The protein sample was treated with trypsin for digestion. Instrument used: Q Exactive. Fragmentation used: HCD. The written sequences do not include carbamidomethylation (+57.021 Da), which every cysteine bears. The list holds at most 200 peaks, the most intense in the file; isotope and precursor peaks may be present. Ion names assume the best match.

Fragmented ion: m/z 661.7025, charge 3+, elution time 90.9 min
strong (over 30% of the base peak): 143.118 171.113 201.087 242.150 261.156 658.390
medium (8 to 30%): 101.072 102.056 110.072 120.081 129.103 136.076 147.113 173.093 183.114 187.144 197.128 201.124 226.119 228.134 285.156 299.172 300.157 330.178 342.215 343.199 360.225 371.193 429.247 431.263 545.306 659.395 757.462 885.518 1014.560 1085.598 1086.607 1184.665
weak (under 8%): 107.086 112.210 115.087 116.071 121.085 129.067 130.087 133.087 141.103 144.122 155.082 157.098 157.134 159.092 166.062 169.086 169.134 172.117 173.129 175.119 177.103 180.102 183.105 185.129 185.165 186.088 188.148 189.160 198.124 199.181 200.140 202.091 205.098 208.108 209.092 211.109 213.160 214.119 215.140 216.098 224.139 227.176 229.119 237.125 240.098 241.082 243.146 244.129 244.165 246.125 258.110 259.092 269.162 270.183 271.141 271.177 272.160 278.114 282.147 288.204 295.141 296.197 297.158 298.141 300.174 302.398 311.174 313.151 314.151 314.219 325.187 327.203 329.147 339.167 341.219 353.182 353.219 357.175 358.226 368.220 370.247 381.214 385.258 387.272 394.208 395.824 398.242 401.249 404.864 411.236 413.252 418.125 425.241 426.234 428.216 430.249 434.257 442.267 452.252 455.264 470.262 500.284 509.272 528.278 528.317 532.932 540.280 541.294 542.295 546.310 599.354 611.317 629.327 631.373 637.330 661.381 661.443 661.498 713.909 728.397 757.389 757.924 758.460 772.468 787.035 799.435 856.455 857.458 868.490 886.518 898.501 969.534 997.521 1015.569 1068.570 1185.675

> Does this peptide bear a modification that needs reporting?
Yes. Present: a diglycine remnant of ubiquitin on K7.

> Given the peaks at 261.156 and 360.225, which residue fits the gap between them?
Difference 99.069, in line with valine (V) (residue mass 99.068).

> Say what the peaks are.
m/z 147.113: y1+
m/z 261.156: y2+
m/z 360.225: y3+
m/z 431.263: y4+
m/z 545.306: y5+
m/z 658.390: y6+
m/z 757.462: y7+
m/z 885.518: y8+
m/z 1014.560: y9+
m/z 1085.598: y10+
m/z 1184.665: y11+
m/z 713.909: y12++
m/z 171.113: b2+
m/z 242.150: b3+
m/z 371.193: b4+
m/z 470.262: b5+
m/z 799.435: b7+
m/z 898.501: b8+
m/z 969.534: b9+
m/z 129.103: y1-H2O+
m/z 130.087: y1-NH3+
m/z 243.146: y2-H2O+
m/z 244.129: y2-NH3+
m/z 342.215: y3-H2O+
m/z 343.199: y3-NH3+
m/z 413.252: y4-H2O+
m/z 528.278: y5-NH3+
m/z 868.490: y8-NH3+
m/z 1068.570: y10-NH3+
m/z 224.139: b3-H2O+
m/z 353.182: b4-H2O+
m/z 452.252: b5-H2O+
m/z 143.118: a2+
m/z 442.267: a5+
m/z 157.134: int. LA-CO
m/z 173.093: int. AE-CO
m/z 185.129: int. LA
m/z 185.165: int. VL-CO
m/z 186.088: int. NA
m/z 200.140: int. QV-CO
m/z 201.087: int. AE
m/z 201.124: int. EV-CO
m/z 211.109: int. EV-H2O
m/z 213.160: int. VL
m/z 214.119: int. VN
m/z 228.134: int. QV
m/z 229.119: int. EV
m/z 240.098: int. EQ-H2O
m/z 258.110: int. EQ
m/z 282.147: int. AEV-H2O
m/z 285.156: int. NAV
m/z 299.172: int. LNA
m/z 300.157: int. AEV
m/z 327.203: int. VLN
m/z 329.147: int. AEQ
m/z 330.178: int. SK(gg)
m/z 339.167: int. EQV-H2O
m/z 341.219: int. QVL
m/z 357.175: int. EQV
m/z 398.242: int. VLNA
m/z 411.236: int. VSK(gg)-H2O
m/z 428.216: int. VAEQ
m/z 429.247: int. VSK(gg)
m/z 455.264: int. QVLN
m/z 500.284: int. SK(gg)VA
m/z 528.317: int. VSK(gg)V
m/z 542.295: int. K(gg)VAE
m/z 101.072: immonium Q
m/z 102.056: immonium E
m/z 144.122: a2+ M+1
m/z 172.117: b2+ M+1
m/z 202.091: int. AE M+1
m/z 300.174: int. LNA M+1
m/z 430.249: int. VSK(gg) M+1
m/z 546.310: y5+ M+1
m/z 659.395: y6+ M+1
m/z 758.460: y7+ M+1
m/z 886.518: y8+ M+1
m/z 1015.569: y9+ M+1
m/z 1086.607: y10+ M+1
m/z 1185.675: y11+ M+1

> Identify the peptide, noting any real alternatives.
GLAEVSK(gg)VAEQVLNAVNK (very high)

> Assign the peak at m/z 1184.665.
At m/z 1184.665: y11+, corresponding to the last 11 residues (VAEQVLNAVNK), charge 1+.